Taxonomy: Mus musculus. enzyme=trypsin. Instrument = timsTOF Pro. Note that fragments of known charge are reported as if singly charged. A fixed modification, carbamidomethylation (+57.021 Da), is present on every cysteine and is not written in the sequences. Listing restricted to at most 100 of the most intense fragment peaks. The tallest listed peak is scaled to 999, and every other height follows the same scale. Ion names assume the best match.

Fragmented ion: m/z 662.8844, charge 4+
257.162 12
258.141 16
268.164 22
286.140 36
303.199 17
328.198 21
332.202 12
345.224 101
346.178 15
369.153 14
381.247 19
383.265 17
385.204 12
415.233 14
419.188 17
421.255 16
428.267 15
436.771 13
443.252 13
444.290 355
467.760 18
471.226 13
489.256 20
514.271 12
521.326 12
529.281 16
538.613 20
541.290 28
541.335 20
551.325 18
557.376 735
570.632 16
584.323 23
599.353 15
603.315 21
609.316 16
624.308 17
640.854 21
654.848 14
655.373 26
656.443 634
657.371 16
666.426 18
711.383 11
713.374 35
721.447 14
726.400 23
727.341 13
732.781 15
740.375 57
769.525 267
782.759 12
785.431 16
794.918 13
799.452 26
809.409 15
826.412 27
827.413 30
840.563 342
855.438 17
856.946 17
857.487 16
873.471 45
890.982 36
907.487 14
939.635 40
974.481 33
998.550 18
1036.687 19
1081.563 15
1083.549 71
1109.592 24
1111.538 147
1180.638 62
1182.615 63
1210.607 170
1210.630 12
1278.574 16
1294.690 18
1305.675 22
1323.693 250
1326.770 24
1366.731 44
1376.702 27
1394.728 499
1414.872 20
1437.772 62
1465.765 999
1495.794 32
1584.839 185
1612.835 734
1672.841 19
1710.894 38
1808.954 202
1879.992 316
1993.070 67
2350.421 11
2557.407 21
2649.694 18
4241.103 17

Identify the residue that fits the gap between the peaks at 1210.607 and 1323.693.
Observed difference: 113.086. Matching residue: leucine or isoleucine (L/I). Residue mass: 113.084.

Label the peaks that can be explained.
b14 (1465.765), y5 (557.376), b15 (1612.835), y6 (656.443), b13 (1394.728), y4 (444.290), y8 (840.563), b18 (1879.992), y7 (769.525), b12 (1323.693), b17 (1808.954), a15 (1584.839), b11 (1210.607), b10 (1111.538), y3 (345.224), a10 (1083.549), b19 (1993.070), a11 (1182.615), a14 (1437.772), b7 (740.375), a13 (1366.731), y9 (939.635), b3 (286.140), b9 (974.481), b12-H2O (1305.675), internal PVA (268.164), y3-NH3 (328.198), b6 (603.315), b14^3 (489.256), y10 (1036.687), internal PVAL (381.247), internal VALV (383.265), b16^2 (855.438), internal HVLA (421.255), a3 (258.141), b16^3 (570.632), internal AFPV (415.233), y2-NH3 (257.162), b4 (385.204)

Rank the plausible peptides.
DGLVFAHPHHVLAAFPVALVLVAVR
How sure: secure

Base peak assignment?
What appears at m/z 1465.765 is b14, namely the first 14 residues (DGLVFAHPHHVLAA), charge 1+.

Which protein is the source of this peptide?
Ceramide synthase 4 (Cers4, Q9D6J1), residues 29 to 53.

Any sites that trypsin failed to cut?
No missed sites.